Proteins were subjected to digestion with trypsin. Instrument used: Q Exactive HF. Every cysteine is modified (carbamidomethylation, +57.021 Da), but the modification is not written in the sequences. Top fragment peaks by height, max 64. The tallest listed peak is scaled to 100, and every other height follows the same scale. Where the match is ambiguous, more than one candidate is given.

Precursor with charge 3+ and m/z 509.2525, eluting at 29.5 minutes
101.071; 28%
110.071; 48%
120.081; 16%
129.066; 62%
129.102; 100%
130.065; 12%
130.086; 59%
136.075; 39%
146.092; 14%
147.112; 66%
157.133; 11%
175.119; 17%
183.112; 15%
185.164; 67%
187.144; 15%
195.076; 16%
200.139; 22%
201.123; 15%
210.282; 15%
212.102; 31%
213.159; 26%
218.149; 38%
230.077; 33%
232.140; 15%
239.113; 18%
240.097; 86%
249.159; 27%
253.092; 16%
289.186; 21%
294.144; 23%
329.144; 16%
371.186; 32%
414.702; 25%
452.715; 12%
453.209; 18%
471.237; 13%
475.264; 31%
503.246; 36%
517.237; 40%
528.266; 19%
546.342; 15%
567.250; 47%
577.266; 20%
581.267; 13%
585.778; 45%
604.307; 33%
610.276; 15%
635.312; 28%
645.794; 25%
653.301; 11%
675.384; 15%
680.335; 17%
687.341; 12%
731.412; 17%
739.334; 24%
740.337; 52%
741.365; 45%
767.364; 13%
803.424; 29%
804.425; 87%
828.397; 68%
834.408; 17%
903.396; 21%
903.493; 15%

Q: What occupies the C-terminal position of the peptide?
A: Lysine (K).

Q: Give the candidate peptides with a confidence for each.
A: QQVDNLSHEWAAK [99%]

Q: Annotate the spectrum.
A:
129.102 y1-H2O
240.097 b2-NH3
828.397 y7
147.112 y1
130.086 y1-NH3
110.071 Imm-H
567.250 b5-H2O
585.778 y10++
741.365 y6
517.237 b9-H2O++
218.149 y2
503.246 precursor-H2O+++
604.307 y5
230.077 internal-DN
371.186 y6++
475.264 y4
635.312 y11++
101.071 a1
645.794 b11-H2O++
414.702 y7++
294.144 y5-NH3++
200.139 y2-H2O
289.186 y3
577.266 y10-NH3++
528.266 y9++
239.113 b2-H2O
453.209 b4-H2O
680.335 b6-H2O
329.144 internal-VDN
201.123 y2-NH3
610.276 b10-H2O++
767.364 b7-H2O
452.715 b8-H2O++

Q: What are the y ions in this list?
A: y1, y2, y3, y4, y5, y6, y7, y9, y10 and y11.

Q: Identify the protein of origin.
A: Citrate synthase (LOC116294454, A0A6P8HZ75, Actinia tenebrosa), residues 140 to 152.